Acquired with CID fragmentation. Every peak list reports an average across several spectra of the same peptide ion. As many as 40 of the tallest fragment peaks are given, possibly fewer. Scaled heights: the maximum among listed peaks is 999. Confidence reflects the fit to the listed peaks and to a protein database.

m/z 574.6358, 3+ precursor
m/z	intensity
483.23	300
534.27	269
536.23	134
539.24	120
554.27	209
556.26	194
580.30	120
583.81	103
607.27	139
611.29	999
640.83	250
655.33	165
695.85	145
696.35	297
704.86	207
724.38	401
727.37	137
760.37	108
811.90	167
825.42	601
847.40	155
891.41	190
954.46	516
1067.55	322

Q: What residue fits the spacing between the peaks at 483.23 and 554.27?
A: The distance between the peaks is 71.04, which fits the residue mass of alanine (A), 71.04.

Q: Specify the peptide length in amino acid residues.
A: Its length is 17 residues.

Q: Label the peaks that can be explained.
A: 483.23 y5 | 554.27 y6 +A | 611.29 y7 +G | 724.38 y8 +L | 825.42 y9 +T | 954.46 y10 +E | 1067.55 y11 +L | 534.27 y11(2+) | 583.81 y12(2+) +V | 640.83 y13(2+) +N | 704.86 y14(2+) +Q | 811.90 y16(2+) +DV | 556.26 b5 | 655.33 b6 +V | 695.85 y14-18(2+) | 696.35 y14-17(2+) | 539.24 b5-17

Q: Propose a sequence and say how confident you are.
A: VDVQNVLETLGAGHGGR
Assignment confidence: secure

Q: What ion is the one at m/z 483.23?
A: m/z: 483.23 | Ion: y5 | Description: the last 5 residues (GHGGR), charge 1+

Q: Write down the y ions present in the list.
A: y5, y6, y7, y8, y9, y10, y11, y12, y13, y14 and y16.